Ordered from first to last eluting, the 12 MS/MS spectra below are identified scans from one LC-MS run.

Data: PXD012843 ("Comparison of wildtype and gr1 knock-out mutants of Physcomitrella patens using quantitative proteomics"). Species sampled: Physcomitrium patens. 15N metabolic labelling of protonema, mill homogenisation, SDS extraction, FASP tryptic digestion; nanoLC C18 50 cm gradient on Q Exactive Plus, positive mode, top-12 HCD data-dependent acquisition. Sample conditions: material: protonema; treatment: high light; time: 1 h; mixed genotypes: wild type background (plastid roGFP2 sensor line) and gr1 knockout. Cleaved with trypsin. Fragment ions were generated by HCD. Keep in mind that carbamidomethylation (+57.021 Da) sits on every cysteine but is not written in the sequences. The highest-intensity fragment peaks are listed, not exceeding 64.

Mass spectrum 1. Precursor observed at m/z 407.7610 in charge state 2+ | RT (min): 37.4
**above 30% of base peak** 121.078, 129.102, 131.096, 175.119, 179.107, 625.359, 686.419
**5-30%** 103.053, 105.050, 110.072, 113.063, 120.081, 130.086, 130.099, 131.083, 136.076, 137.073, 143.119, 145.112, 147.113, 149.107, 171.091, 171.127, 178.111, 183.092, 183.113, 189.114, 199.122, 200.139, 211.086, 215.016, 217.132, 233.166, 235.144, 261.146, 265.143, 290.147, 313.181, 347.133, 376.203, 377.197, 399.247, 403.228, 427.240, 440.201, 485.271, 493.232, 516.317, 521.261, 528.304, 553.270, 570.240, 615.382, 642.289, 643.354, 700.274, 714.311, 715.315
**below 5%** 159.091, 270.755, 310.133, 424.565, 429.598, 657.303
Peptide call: KAVILDR
Estimated probability: 99%
Ion assignments:
| m/z | ion |
|---|---|
| 175.119 | y1 |
| 183.113 | b2-NH3 |
| 200.139 | b2 |
| 290.147 | y2 |
| 399.247 | prec-NH3^2 |
| 403.228 | y3 |
| 516.317 | y4 |
| 615.382 | y5 |
| 686.419 | y6 |

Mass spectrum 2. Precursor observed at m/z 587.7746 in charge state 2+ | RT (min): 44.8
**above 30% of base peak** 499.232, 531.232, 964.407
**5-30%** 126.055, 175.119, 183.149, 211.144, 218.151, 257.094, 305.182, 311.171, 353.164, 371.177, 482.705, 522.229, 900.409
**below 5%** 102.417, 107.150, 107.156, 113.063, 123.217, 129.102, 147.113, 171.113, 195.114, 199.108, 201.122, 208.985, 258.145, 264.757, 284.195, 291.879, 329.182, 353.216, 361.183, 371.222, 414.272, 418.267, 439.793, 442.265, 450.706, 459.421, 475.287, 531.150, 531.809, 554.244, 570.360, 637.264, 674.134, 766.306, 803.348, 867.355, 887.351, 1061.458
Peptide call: IPPTEEM[Oxidation]ADR
Estimated probability: 99%
Ion assignments:
| m/z | ion |
|---|---|
| 171.113 | internal-PT-CO |
| 175.119 | y1 |
| 183.149 | a2 |
| 195.114 | internal-PP |
| 199.108 | internal-PT |
| 211.144 | b2 |
| 361.183 | y3 |
| 450.706 | y8-CH4SO^2 |
| 482.705 | y8^2 |
| 499.232 | y9-CH4SO^2 |
| 522.229 | y9-H2O^2 |
| 531.232 | y9^2 |
| 554.244 | internal-PPTEE |
| 637.264 | y5 |
| 766.306 | y6 |
| 803.348 | y7-CH4SO |
| 867.355 | y7 |
| 900.409 | y8-CH4SO |
| 964.407 | y8 |
| 1061.458 | y9 |

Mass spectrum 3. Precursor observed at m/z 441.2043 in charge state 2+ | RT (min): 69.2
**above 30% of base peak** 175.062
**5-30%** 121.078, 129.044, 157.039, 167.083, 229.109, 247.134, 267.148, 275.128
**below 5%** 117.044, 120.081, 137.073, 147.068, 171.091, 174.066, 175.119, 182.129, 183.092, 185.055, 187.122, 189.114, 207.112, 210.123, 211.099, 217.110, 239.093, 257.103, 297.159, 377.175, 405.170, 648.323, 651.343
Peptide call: DDTEFVR
Estimated probability: 90%
Ion assignments:
| m/z | ion |
|---|---|
| 120.081 | immonium F |
| 175.119 | y1 |
| 651.343 | y5 |

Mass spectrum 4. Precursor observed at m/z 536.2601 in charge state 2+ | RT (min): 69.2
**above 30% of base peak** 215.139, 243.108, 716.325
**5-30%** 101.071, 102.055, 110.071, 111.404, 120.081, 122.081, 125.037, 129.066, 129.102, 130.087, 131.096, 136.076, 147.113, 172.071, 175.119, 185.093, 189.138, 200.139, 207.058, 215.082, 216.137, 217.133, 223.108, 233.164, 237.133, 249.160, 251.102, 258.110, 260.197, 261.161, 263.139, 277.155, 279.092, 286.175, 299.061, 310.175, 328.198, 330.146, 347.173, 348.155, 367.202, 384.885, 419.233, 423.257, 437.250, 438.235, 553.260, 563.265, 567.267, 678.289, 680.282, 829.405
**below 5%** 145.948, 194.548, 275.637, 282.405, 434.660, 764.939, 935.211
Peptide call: AGNIYDAGYK
Estimated probability: 99%
Ion assignments:
| m/z | ion |
|---|---|
| 101.071 | a2 |
| 129.066 | b2 |
| 129.102 | y1-H2O |
| 130.087 | y1-NH3 |
| 136.076 | immonium Y |
| 147.113 | y1 |
| 243.108 | b3 |
| 310.175 | y2 |
| 367.202 | y3 |
| 438.235 | y4 |
| 553.260 | y5 |
| 716.325 | y6 |
| 829.405 | y7 |

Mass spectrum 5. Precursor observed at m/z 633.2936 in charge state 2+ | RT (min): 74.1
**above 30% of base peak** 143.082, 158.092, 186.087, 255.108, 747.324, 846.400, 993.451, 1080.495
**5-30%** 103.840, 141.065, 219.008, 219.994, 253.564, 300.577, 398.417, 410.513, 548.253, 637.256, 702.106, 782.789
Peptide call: NASFVDEEAGAR
Estimated probability: 90%
Ion assignments:
| m/z | ion |
|---|---|
| 158.092 | a2 |
| 186.087 | b2 |
| 255.108 | b3-H2O |
| 747.324 | y7 |
| 846.400 | y8 |
| 1080.495 | y10 |

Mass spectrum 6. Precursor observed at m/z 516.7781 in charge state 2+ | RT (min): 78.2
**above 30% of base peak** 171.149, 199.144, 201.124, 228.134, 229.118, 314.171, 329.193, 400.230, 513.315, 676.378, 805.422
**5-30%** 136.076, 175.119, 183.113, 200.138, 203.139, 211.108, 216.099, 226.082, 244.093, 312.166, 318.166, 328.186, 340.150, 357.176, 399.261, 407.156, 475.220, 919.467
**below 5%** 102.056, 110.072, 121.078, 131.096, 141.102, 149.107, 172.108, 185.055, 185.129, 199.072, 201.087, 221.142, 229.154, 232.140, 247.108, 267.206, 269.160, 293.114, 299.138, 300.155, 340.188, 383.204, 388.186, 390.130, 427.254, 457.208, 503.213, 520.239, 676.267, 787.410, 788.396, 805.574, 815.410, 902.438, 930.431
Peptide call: INEYLAPGR
Estimated probability: 99%
Ion assignments:
| m/z | ion |
|---|---|
| 102.056 | immonium E |
| 136.076 | immonium Y |
| 175.119 | y1 |
| 185.129 | internal-LA |
| 200.138 | a2 |
| 211.108 | b2-NH3 |
| 216.099 | internal-NE-CO |
| 226.082 | internal-NE-H2O |
| 228.134 | b2 |
| 232.140 | y2 |
| 244.093 | internal-NE |
| 293.114 | internal-EY |
| 312.166 | y3-NH3 |
| 329.193 | y3 |
| 340.150 | b3-NH3 |
| 357.176 | b3 |
| 383.204 | y4-NH3 |
| 400.230 | y4 |
| 407.156 | internal-NEY |
| 503.213 | b4-NH3 |
| 513.315 | y5 |
| 520.239 | b4 |
| 676.378 | y6 |
| 787.410 | y7-H2O |
| 788.396 | y7-NH3 |
| 805.422 | y7 |
| 902.438 | y8-NH3 |
| 919.467 | y8 |

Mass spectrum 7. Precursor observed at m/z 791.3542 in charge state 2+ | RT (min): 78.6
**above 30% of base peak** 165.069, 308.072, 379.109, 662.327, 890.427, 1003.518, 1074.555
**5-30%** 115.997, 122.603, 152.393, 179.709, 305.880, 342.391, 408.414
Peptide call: M[Oxidation]CAEAIVEGSANGTR
Estimated probability: 90%
Ion assignments:
| m/z | ion |
|---|---|
| 308.072 | b2 |
| 379.109 | b3 |
| 662.327 | y7 |
| 890.427 | y9 |
| 1003.518 | y10 |
| 1074.555 | y11 |

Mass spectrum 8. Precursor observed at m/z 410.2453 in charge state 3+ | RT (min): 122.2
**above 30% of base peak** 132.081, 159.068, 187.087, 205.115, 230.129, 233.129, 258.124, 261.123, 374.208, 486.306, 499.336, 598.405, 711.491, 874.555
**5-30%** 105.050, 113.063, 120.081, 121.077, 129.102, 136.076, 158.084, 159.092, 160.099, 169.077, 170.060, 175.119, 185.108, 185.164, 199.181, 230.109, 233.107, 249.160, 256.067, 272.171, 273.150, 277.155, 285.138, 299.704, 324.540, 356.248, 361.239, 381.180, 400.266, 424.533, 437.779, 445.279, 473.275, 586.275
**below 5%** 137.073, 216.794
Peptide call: AWPYLVVKPR
Estimated probability: 99%
Ion assignments:
| m/z | ion |
|---|---|
| 136.076 | immonium Y |
| 159.092 | immonium W |
| 175.119 | y1 |
| 230.129 | a2 |
| 233.129 | internal-PY-CO |
| 249.160 | internal-YL-CO |
| 258.124 | b2 |
| 261.123 | internal-PY |
| 272.171 | y2 |
| 277.155 | internal-YL |
| 299.704 | y5^2 |
| 324.540 | y8^3 |
| 356.248 | y6^2 |
| 374.208 | internal-PYL |
| 400.266 | y3 |
| 437.779 | y7^2 |
| 473.275 | internal-PYLV |
| 486.306 | y8^2 |
| 499.336 | y4 |
| 598.405 | y5 |
| 711.491 | y6 |
| 874.555 | y7 |

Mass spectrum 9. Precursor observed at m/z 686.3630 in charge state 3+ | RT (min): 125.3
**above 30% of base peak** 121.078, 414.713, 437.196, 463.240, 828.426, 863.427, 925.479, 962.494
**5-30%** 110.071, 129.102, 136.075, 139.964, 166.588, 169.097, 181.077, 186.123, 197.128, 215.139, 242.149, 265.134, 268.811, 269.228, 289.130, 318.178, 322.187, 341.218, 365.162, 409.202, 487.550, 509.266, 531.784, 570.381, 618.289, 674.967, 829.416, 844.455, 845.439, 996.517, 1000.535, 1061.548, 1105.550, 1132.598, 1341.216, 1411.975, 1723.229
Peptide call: AIHPIDSEVVAPPLGEQER
Estimated probability: 90%
Ion assignments:
| m/z | ion |
|---|---|
| 110.071 | immonium H |
| 169.097 | internal-AP |
| 322.187 | b3 |
| 414.713 | y7^2 |
| 463.240 | y8^2 |
| 618.289 | y5 |
| 828.426 | y7 |
| 863.427 | b8 |
| 925.479 | y8 |
| 962.494 | b9 |
| 996.517 | y9 |
| 1132.598 | b11 |

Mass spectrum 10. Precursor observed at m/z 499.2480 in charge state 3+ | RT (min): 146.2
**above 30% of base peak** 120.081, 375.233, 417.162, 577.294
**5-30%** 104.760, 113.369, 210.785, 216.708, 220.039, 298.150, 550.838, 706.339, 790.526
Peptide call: DTAEIIFESDVTR
Estimated probability: 90%
Ion assignments:
| m/z | ion |
|---|---|
| 120.081 | immonium F |
| 375.233 | y3 |
| 417.162 | b4 |
| 577.294 | y5 |
| 706.339 | y6 |

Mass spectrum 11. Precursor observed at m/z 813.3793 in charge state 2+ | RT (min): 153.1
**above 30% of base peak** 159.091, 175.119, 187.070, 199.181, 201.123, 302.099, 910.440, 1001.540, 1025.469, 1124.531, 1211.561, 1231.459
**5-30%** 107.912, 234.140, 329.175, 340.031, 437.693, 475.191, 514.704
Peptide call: GEDLSVDSAFIEGMR
Estimated probability: 99%
Ion assignments:
| m/z | ion |
|---|---|
| 175.119 | y1 |
| 187.070 | b2 |
| 201.123 | internal-LS |
| 302.099 | b3 |
| 475.191 | y4-NH3 |
| 910.440 | y8 |
| 1025.469 | y9 |
| 1124.531 | y10 |
| 1211.561 | y11 |

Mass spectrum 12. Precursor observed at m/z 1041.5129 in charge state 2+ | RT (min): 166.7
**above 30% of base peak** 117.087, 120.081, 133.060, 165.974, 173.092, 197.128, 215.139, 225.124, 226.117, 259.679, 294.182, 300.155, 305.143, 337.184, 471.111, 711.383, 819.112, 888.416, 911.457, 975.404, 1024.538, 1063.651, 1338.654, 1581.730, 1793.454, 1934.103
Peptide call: LTASGAGADGDAALAEFGNVFK
Estimated probability: 90%
Ion assignments:
| m/z | ion |
|---|---|
| 120.081 | immonium F |
| 173.092 | internal-TA |
| 197.128 | b2-H2O |
| 215.139 | b2 |
| 294.182 | y2 |
| 711.383 | y6 |
| 911.457 | y8 |
| 1024.538 | y9 |
| 1338.654 | y13 |
| 1581.730 | y16 |